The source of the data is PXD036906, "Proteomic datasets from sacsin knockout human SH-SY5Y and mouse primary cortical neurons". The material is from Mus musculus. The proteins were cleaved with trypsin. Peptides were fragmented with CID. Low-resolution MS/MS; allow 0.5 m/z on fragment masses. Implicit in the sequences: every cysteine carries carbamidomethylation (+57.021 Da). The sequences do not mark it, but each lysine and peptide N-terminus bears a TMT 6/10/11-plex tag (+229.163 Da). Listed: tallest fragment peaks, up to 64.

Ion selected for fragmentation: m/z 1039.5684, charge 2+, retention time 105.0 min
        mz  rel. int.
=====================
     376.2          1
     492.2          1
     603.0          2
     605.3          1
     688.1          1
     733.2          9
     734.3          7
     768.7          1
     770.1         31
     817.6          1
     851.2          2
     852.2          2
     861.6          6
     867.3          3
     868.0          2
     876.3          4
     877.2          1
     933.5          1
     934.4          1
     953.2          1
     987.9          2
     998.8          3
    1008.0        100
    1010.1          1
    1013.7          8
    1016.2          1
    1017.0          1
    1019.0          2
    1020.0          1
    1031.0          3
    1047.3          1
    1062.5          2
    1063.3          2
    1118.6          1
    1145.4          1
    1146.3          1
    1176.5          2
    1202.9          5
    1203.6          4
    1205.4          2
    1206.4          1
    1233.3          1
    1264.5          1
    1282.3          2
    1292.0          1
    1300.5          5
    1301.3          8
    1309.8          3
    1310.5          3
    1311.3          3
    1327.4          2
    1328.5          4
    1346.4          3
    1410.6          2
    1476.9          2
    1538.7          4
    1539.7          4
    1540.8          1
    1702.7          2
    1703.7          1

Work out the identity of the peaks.
  733.2 y4
  1538.7 y11
  770.1 y11++
  1328.5 b9-NH3
  1539.7 y11 M+1

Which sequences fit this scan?
M(+15.99)YESFIESLPFLK
How sure: probable
Next best: nothing close

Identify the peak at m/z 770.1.
The signal at m/z 770.1 is annotated y11++: the last 11 residues (ESFIESLPFLK), charge 2+.

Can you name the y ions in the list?
y4 and y11.